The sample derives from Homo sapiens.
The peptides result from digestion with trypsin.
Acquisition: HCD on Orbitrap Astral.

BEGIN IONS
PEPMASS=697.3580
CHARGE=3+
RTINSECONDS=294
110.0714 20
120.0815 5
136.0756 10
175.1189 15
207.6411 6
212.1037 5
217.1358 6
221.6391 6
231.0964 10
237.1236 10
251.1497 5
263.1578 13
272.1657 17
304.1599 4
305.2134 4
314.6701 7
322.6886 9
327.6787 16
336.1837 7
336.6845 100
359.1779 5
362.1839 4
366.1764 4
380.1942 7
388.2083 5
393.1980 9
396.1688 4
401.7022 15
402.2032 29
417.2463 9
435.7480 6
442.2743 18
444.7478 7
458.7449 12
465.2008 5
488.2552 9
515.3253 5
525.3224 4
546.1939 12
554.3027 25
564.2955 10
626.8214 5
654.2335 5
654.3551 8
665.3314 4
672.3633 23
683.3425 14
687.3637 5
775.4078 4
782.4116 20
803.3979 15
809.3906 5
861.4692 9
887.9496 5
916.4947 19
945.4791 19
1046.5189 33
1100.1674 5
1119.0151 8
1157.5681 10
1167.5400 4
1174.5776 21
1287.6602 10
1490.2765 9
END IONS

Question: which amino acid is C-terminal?
Arginine, R.

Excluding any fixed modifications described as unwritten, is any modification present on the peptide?
Yes, it has a TMTpro tag on the N-terminus.

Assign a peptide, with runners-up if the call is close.
#1 [TMTpro]-HTEMIQTYVEHIER, 0.99

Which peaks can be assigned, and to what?
y(1) +R: 175.1189
y(2) +E: 304.1599
y(3) +I: 417.2463
y(4) +H: 554.3027
y(5) +E: 683.3425
y(6) +V: 782.4116
y(7) +Y: 945.4791
y(8) +T: 1046.5189
y(9) +Q: 1174.5776
y(10) +I: 1287.6602
b(1) +[TMTpro]-H: 442.2743
b(1)^2: 221.6391
b(2)^2 +T: 272.1657
b(3) +E: 672.3633
b(3)^2: 336.6845
b(4) +M: 803.3979
b(4)^2: 402.2032
b(5) +I: 916.4947
b(5)^2: 458.7449
y(5)-H2O: 665.3314
y(9)-NH3: 1157.5681
b(2)-H2O^2: 263.1578
b(3)-H2O: 654.3551
b(3)-H2O^2: 327.6787
b(4)-H2O^2: 393.1980
b(7)-H2O^2: 564.2955
a(2): 515.3253
a(4): 775.4078
TE internal: 231.0964
HI internal: 251.1497
VEH internal: 366.1764
EHI internal: 380.1942
immonium H: 110.0714
immonium Y: 136.0756
cleaved tag: 305.2134

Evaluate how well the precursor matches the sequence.
Since the calculated m/z is 697.3602, the error works out to -3.1 ppm.

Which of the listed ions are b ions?
b1, b2, b3, b4 and b5.

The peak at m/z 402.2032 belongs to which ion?
The signal at m/z 402.2032 corresponds to b(4)^2, namely the first 4 residues (HTEM), charge 2+.